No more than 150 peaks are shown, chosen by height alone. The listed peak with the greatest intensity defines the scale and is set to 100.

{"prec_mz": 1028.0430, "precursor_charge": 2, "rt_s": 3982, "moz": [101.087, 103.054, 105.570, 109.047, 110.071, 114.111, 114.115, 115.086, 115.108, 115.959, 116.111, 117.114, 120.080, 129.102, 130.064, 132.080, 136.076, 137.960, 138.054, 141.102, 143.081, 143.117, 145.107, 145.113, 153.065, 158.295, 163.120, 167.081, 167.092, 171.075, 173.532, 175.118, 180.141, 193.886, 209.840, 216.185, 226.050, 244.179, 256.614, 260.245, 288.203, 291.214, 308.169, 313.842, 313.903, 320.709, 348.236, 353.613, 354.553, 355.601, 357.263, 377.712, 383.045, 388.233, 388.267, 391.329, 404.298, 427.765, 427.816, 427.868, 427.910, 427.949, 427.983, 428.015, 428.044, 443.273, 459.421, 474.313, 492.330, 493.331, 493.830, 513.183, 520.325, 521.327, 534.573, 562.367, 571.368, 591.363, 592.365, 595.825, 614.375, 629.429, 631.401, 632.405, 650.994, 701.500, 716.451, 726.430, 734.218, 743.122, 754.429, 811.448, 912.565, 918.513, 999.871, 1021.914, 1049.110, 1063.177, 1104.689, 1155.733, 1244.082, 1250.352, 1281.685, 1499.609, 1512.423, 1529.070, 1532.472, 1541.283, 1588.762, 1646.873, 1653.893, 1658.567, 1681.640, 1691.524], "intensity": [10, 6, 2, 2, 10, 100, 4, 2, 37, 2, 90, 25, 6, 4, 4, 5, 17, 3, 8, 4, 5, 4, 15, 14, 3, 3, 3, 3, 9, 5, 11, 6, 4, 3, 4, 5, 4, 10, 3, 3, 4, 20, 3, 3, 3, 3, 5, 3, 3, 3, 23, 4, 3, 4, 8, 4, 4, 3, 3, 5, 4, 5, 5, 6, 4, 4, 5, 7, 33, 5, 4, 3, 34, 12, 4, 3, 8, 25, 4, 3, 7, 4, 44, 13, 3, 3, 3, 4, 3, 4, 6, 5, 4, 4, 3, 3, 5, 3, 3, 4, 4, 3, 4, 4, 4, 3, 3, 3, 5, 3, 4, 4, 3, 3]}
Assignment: (+144.10)-VLYAYGYYTGEPSK(+144.10)R (very strong, 99%)
Modifications: an iTRAQ 4-plex tag on the N-terminus and an iTRAQ 4-plex tag on K14 | Backbone bonds with an ion: 9 of 14 | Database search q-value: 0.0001 | Source protein: Glutathione S-transferase 3, mitochondrial (MGST3, O14880) | Organism: Homo sapiens | Observed mass: 2054.071 Da
Matched peaks:
reporter: 114.111
reporter: 114.115
reporter: 115.108
reporter: 116.111
reporter: 117.114
immonium Y: 136.076
y1: 175.118
a1: 216.185
b1: 244.179
b2: 357.263
a3: 492.330
a3 13C: 493.331
b3: 520.325
b3 13C: 521.327
b4: 591.363
b4 13C: 592.365
y4-17: 614.375
y4: 631.401
y4 13C: 632.405
a5: 726.430
b5: 754.429
b6: 811.448
y7: 918.513

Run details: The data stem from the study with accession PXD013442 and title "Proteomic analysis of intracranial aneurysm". Sampled organism(s): Homo sapiens. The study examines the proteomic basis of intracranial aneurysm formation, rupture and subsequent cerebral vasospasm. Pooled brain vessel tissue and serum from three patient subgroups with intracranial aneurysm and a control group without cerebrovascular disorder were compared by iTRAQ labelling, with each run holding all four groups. Conditions of this sample: material: brain vessel tissue; groups in itraq mix: control and three intracranial aneurysm subgroups (pooled). The proteins had been digested by trypsin. Acquisition details: instrument LTQ Orbitrap, fragmentation HCD.